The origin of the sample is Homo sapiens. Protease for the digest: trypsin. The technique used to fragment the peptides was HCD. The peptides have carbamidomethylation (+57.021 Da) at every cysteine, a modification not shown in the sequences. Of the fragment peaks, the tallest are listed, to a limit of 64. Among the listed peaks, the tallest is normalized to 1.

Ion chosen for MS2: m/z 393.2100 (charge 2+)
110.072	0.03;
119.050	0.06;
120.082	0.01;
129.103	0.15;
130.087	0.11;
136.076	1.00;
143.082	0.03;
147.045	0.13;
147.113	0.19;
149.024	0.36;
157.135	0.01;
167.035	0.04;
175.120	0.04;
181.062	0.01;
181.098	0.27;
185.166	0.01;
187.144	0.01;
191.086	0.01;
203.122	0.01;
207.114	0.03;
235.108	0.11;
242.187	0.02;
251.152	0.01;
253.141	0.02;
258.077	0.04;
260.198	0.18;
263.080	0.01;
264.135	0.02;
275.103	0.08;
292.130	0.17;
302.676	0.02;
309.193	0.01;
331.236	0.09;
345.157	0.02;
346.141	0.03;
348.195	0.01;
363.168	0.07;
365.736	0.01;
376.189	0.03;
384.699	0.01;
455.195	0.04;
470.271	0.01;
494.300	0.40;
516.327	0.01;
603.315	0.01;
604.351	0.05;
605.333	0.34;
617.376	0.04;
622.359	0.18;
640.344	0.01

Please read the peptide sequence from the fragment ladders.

Precursor m/z 393.2100, charge 2+, neutral mass 784.405 Da.

Here is the y series, read from the C-terminus and starting from water plus a proton (19.018):
y1 147.113: +128.095 = K
y2 260.198: +113.085 = L/I
y3 331.236: +71.038 = A
y4 494.300: +163.064 = Y
y5 622.359: +128.059 = Q
Delta mass, final y ion to intact peptide (MH+): 163.05 = Y

b ladder (N-terminus first), start = proton (1.007):
b2 292.130: +291.123 = maybe Q + Y; order not shown
b3 455.195: +163.065 = Y
Whole peptide (MH+, less water) minus the last b ion: 312.21 = maybe R + R

The spectrum matches YQYALK, whose calculated mass is 784.412 Da. The mass differences alone cannot distinguish L from I.

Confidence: probable
Interpreted peaks: 136.076 is Y immonium | 494.300 is y4 | 605.333 is y5-17 | 147.113 is y1 | 622.359 is y5 | 260.198 is y2 | 292.130 is b2 | 129.103 is y1-18 | 130.087 is y1-17 | 235.108 is internal-YA | 331.236 is y3 | 275.103 is b2-17 | 363.168 is internal-QYA | 455.195 is b3 | 207.114 is internal-YA-28 | 242.187 is y2-18 | 264.135 is a2 | 348.195 is internal-YAL | 384.699 is p-17^2+